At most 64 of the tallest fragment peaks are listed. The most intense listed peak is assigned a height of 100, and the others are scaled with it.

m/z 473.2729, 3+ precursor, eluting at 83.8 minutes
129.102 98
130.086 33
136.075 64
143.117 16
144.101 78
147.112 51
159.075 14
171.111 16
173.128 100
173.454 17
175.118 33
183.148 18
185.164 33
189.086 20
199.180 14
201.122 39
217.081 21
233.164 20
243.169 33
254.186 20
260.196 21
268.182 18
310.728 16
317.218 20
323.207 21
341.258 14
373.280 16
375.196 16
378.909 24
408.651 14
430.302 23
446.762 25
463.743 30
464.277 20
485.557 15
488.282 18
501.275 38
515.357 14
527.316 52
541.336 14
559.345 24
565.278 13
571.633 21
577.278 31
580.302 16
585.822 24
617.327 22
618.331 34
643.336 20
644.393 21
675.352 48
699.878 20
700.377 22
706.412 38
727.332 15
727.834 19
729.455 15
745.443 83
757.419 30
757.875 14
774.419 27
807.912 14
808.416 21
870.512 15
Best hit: KIVDQQFEIGLK
Probability: 99%
Modifications: none
Calculated mass: 1416.7977 Da
Bonds covered: 7 of 11
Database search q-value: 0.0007
Protein match: Fructose-bisphosphate aldolase class 1 (fda, A0AA41K4F5)
Protein's organism: Enterocloster citroniae
Residues the ladder does not order: K1-V3, D4-Q6
Marked peaks:
mz,ion
147.112,y1
260.196,y2
317.218,y3
430.302,y4
559.345,y5
706.412,y6
341.258,b3
129.102,y1-H2O
130.086,y1-NH3
243.169,y2-NH3
541.336,y5-H2O
580.302,y10-NH3^2

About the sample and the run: Sample details: material: cell lysate; treatment: vehicle (DMSO); time: 4 h. Peptides were generated by digestion with trypsin. Instrument of acquisition: Orbitrap Fusion.